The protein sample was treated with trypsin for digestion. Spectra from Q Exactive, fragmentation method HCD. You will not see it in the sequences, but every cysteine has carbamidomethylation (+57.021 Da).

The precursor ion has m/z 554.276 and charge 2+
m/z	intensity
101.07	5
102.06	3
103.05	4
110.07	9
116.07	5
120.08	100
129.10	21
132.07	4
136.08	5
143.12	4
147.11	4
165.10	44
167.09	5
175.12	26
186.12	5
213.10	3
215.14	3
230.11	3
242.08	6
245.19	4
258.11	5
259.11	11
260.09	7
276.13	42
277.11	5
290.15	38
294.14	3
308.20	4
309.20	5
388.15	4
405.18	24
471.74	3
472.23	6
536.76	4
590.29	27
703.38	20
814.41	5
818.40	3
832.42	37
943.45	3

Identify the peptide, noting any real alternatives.
FQEIGKDDR, firm, 99%

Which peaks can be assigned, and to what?
m/z 101.07: imm. Q
m/z 102.06: imm. E
m/z 120.08: imm. F
m/z 175.12: y1
m/z 186.12: internal GK
m/z 230.11: internal QE-28
m/z 258.11: internal QE
m/z 259.11: b2-17
m/z 276.13: b2
m/z 290.15: y2
m/z 388.15: b3-17
m/z 405.18: b3
m/z 471.74: y8-18(2+)
m/z 472.23: y8-17(2+)
m/z 590.29: y5
m/z 703.38: b6
m/z 814.41: y7-18
m/z 818.40: b7
m/z 832.42: y7
m/z 943.45: y8-17

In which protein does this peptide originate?
Serpin B12 (SERPINB12, Q96P63), residues 16 to 24.